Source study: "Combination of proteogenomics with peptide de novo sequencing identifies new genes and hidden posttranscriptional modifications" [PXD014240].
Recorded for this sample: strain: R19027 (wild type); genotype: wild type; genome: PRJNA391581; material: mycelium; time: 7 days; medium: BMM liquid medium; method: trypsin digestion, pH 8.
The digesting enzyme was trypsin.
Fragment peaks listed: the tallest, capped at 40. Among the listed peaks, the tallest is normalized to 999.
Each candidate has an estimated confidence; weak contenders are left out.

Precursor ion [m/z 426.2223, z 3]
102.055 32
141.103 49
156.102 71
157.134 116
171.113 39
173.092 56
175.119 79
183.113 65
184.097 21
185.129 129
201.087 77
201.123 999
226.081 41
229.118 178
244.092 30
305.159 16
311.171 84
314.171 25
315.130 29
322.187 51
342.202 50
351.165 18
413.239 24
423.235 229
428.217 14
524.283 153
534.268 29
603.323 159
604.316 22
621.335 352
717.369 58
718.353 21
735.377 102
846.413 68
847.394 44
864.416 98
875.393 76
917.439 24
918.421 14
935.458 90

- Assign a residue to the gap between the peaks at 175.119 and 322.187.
  The peaks are 147.068 apart, matching phenylalanine (F) with residue mass 147.068.

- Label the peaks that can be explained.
  102.055: imm. E, 157.134: internal IA-CO, 173.092: internal AE-CO, 175.119: y1, 185.129: internal IA, 201.087: internal AE, 201.123: a2, 226.081: internal EN-H2O, 229.118: b2, 244.092: internal EN, 305.159: y2-NH3, 311.171: y5++, 314.171: internal IAE, 315.130: internal AEN, 322.187: y2, 342.202: b3, 413.239: b4, 423.235: y3, 524.283: y4, 603.323: y5-H2O, 621.335: y5, 717.369: y6-H2O, 718.353: y6-NH3, 735.377: y6, 846.413: y7-H2O, 847.394: y7-NH3, 864.416: y7, 917.439: y8-H2O, 935.458: y8

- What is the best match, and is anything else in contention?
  {"DIIAENPTTFR": 0.99}

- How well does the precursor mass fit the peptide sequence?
  Since the calculated m/z is 426.2226, the error works out to -0.7 ppm.

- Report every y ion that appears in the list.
  y1, y2, y3, y4, y5, y6, y7 and y8.

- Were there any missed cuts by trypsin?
  Zero.